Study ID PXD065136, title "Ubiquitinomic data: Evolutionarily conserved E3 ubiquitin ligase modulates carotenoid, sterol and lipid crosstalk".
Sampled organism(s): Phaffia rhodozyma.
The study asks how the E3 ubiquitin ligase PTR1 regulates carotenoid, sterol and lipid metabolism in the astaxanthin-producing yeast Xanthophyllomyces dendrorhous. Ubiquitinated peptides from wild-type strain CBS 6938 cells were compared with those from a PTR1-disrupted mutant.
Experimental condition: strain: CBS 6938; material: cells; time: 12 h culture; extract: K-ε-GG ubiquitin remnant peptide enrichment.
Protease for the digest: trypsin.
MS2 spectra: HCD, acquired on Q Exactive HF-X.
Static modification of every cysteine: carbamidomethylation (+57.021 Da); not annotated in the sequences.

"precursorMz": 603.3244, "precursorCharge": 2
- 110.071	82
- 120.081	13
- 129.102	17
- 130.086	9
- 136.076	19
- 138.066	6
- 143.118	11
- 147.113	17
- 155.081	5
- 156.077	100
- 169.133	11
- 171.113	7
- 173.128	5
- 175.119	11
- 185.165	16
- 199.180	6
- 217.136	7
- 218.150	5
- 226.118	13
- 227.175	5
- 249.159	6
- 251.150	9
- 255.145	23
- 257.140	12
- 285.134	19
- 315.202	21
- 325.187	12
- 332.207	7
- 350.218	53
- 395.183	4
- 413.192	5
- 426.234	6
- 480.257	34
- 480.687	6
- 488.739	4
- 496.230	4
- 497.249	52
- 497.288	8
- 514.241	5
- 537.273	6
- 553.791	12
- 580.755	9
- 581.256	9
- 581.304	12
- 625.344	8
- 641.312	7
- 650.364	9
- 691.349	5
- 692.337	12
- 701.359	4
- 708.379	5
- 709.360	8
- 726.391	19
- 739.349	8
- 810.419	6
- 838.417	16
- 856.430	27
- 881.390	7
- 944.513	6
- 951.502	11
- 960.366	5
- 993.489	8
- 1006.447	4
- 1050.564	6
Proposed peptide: VLHFQTPQVH
Posterior probability: 99%
Modifications: none
Elemental formula: C56H84N16O14
Theoretical neutral mass: 1204.6353 Da
Intensity explained: 71%
Bond coverage: 8 of 9
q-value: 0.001
Observed mass: 1204.634 Da
Cleavage: one end was not made by the enzyme
Order not fixed by the main ion series: P7-Q8
Labelled peaks: 110.071 is immonium H | 120.081 is immonium F | 138.066 is y1-18 | 156.077 is y1 | 185.165 is a2 | 226.118 is int. PQ | 251.150 is int. LH | 255.145 is y2 | 257.140 is int. HF-28 | 285.134 is int. HF | 325.187 is int. PQV | 332.207 is b3-18 | 350.218 is b3 | 413.192 is int. HFQ | 426.234 is int. TPQV | 480.257 is y4 | 488.739 is y8-17(2+) | 497.249 is y8(2+) | 497.288 is b4 | 514.241 is int. HFQT | 553.791 is y9(2+) | 581.304 is y5 | 625.344 is b5 | 691.349 is y6-18 | 692.337 is y6-17 | 708.379 is b6-18 | 709.360 is y6 | 726.391 is b6 | 838.417 is y7-18 | 856.430 is y7 | 951.502 is b8 | 993.489 is y8 | 1050.564 is b9